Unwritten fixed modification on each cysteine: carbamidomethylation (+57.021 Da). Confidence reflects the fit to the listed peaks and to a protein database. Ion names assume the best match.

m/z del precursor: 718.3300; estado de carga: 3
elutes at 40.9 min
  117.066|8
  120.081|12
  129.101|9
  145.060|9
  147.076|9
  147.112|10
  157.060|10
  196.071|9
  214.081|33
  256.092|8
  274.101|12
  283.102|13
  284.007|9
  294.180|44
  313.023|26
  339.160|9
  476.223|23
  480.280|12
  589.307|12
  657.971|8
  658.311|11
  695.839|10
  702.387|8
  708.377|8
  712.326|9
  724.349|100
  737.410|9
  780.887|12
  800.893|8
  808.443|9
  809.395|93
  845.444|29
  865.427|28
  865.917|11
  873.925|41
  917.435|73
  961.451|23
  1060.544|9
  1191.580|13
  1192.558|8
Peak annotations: 147.112 y1+ +K | 294.180 y2+ +F | 480.280 y4+ +SV | 737.410 y7+ +GTV | 808.443 y8+ +A | 1060.544 y10+ +DH | 1191.580 y11+ +M | 695.839 y13++ +AQ | 724.349 y14++ +G | 780.887 y15++ +L | 809.395 y16++ +G | 873.925 y17++ +E | 917.435 y18++ +S | 145.060 b2+ +GS | 129.101 y1-H2O+ | 800.893 y16-NH3++ | 214.081 b3-H2O+ | 117.066 a2+ | 712.326 parent-NH3+++ | 256.092 int(SEG-H2O) | 274.101 int(SEG) | 120.081 Imm-F
Proposed peptide: GSSSSEGLGAQMDHAGTVSVFK via the M+1 peak (0.90)
Mods: none; Formula: C89H142N26O34S; Source protein: Uncharacterized protein C19orf47 (C19orf47, Q8N9M1); Stretches of unproven order: G1-S2, A10-Q11, D13-H14, G16-V18, S19-V20

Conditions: The sample was obtained from Homo sapiens. The peptides come from proteins digested with trypsin. MS/MS fragmentation: HCD.